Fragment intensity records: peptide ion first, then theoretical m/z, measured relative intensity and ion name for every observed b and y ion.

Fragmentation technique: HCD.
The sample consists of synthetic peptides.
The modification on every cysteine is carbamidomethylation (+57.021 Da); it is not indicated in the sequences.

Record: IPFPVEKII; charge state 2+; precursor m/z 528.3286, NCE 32
[
- Ion at 132.1019, int. 120 y1
- Ion at 211.1441, int. 420 b2
- Ion at 245.1860, int. 130 y2
- Ion at 349.7260, int. 410 y6(2+)
- Ion at 358.2125, int. 160 b3
- Ion at 373.2809, int. 110 y3
- Ion at 406.2393, int. 140 b7(2+)
- Ion at 423.2602, int. 150 y7(2+)
- Ion at 455.2653, int. 100 b4
- Ion at 462.7813, int. 80 b8(2+)
- Ion at 471.7866, int. 370 y8(2+)
- Ion at 502.3235, int. 100 y4
- Ion at 554.3337, int. 50 b5
- Ion at 683.3763, int. 130 b6
- Ion at 698.4447, int. 1000 y6
- Ion at 811.4713, int. 330 b7
- Ion at 845.5131, int. 250 y7
- Ion at 924.5553, int. 50 b8
- Ion at 942.5659, int. 120 y8
]

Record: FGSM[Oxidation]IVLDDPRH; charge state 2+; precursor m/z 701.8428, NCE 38
[
- Ion at 156.0768, int. 80 y1
- Ion at 205.0972, int. 50 b2
- Ion at 292.1292, int. 80 b3
- Ion at 409.2306, int. 1000 y3
- Ion at 439.1646, int. 70 b4
- Ion at 524.2576, int. 70 y4
- Ion at 552.2487, int. 20 b5
- Ion at 639.2845, int. 20 y5
- Ion at 752.3686, int. 50 y6
- Ion at 851.4370, int. 60 y7
- Ion at 964.5211, int. 30 y8
]

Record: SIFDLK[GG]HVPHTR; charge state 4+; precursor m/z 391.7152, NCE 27
[
- Ion at 175.1190, int. 60 y1
- Ion at 201.1234, int. 170 b2
- Ion at 207.1164, int. 50 y3(2+)
- Ion at 255.6428, int. 290 y4(2+)
- Ion at 276.1666, int. 60 y2
- Ion at 305.1770, int. 30 y5(2+)
- Ion at 367.8807, int. 80 y8(3+)
- Ion at 373.7065, int. 90 y6(2+)
- Ion at 406.2230, int. 70 y9(3+)
- Ion at 413.2256, int. 90 y3
- Ion at 430.2314, int. 50 b10(3+)
- Ion at 455.2458, int. 730 y10(3+)
- Ion at 492.9405, int. 20 y11(3+)
- Ion at 494.7754, int. 150 y7(2+)
- Ion at 510.2783, int. 1000 y4
- Ion at 551.3174, int. 230 y8(2+)
- Ion at 608.8309, int. 350 y9(2+)
- Ion at 609.3467, int. 270 y5
- Ion at 682.3651, int. 70 y10(2+)
- Ion at 746.4056, int. 170 y6
]

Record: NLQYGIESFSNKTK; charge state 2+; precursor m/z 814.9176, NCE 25
[
- Ion at 147.1128, int. 60 y1
- Ion at 228.1343, int. 370 b2
- Ion at 248.1605, int. 120 y2
- Ion at 356.1928, int. 780 b3
- Ion at 376.2554, int. 60 y3
- Ion at 490.2984, int. 60 y4
- Ion at 519.2562, int. 240 b4
- Ion at 555.7931, int. 20 y10(2+)
- Ion at 576.2776, int. 120 b5
- Ion at 577.3304, int. 130 y5
- Ion at 637.3248, int. 100 y11(2+)
- Ion at 689.3617, int. 120 b6
- Ion at 701.3541, int. 740 y12(2+)
- Ion at 724.3988, int. 110 y6
- Ion at 757.8961, int. 300 y13(2+)
- Ion at 811.4308, int. 320 y7
- Ion at 818.4043, int. 70 b7
- Ion at 905.4363, int. 30 b8
- Ion at 940.4734, int. 570 y8
- Ion at 1053.5575, int. 160 y9
- Ion at 1110.5790, int. 880 y10
- Ion at 1139.5367, int. 20 b10
- Ion at 1273.6423, int. 1000 y11
- Ion at 1381.6747, int. 30 b12
- Ion at 1401.7009, int. 270 y12
- Ion at 1482.7223, int. 50 b13
]

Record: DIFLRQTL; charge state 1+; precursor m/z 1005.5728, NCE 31
[
- Ion at 229.1183, int. 150 b2
- Ion at 361.2082, int. 50 y3
- Ion at 376.1867, int. 400 b3
- Ion at 489.2708, int. 90 b4
- Ion at 645.3719, int. 340 b5
- Ion at 773.4304, int. 120 b6
- Ion at 777.4617, int. 100 y6
- Ion at 874.4781, int. 100 b7
- Ion at 890.5458, int. 1000 y7
]

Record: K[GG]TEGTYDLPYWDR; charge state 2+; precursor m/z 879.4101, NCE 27
[
- Ion at 175.1190, int. 140 y1
- Ion at 290.1459, int. 110 y2
- Ion at 344.1928, int. 220 b2
- Ion at 473.2354, int. 190 b3
- Ion at 476.2252, int. 130 y3
- Ion at 631.3046, int. 160 b5
- Ion at 736.3413, int. 1000 y5
- Ion at 794.3679, int. 220 b6
- Ion at 849.4254, int. 490 y6
- Ion at 909.3948, int. 160 b7
- Ion at 964.4523, int. 330 y7
- Ion at 1022.4789, int. 420 b8
- Ion at 1127.5156, int. 300 y8
- Ion at 1228.5634, int. 110 y9
- Ion at 1285.5848, int. 650 y10
- Ion at 1414.6273, int. 750 y11
- Ion at 1515.6750, int. 210 y12
]

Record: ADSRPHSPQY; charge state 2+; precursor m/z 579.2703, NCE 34
[
- Ion at 182.0812, int. 190 y1
- Ion at 310.1397, int. 160 y2
- Ion at 376.1777, int. 250 b7(2+)
- Ion at 407.1925, int. 970 y3
- Ion at 424.7041, int. 160 b8(2+)
- Ion at 430.2045, int. 350 b4
- Ion at 486.2383, int. 390 y8(2+)
- Ion at 488.7334, int. 800 b9(2+)
- Ion at 494.2245, int. 220 y4
- Ion at 664.3162, int. 460 b6
- Ion at 751.3482, int. 1000 b7
]

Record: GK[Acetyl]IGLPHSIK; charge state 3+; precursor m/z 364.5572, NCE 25
[
- Ion at 147.1128, int. 80 y1
- Ion at 171.1128, int. 170 b3(2+)
- Ion at 228.1343, int. 610 b2
- Ion at 242.6475, int. 30 y4(2+)
- Ion at 260.1969, int. 20 y2
- Ion at 291.1739, int. 570 y5(2+)
- Ion at 341.2183, int. 50 b3
- Ion at 347.2289, int. 110 y3
- Ion at 347.7159, int. 110 y6(2+)
- Ion at 376.2267, int. 260 y7(2+)
- Ion at 398.2398, int. 40 b4
- Ion at 432.7687, int. 410 y8(2+)
- Ion at 484.2878, int. 100 y4
- Ion at 511.3239, int. 20 b5
- Ion at 581.3406, int. 1000 y5
- Ion at 694.4246, int. 60 y6
- Ion at 751.4461, int. 430 y7
]

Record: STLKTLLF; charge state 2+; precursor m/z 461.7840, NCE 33
[
- Ion at 166.0863, int. 1000 y1
- Ion at 189.0870, int. 140 b2
- Ion at 279.1703, int. 110 y2
- Ion at 302.1711, int. 30 b3
- Ion at 430.2660, int. 80 b4
- Ion at 531.3137, int. 130 b5
- Ion at 621.3970, int. 90 y5
- Ion at 644.3978, int. 300 b6
- Ion at 734.4811, int. 90 y6
- Ion at 757.4818, int. 80 b7
]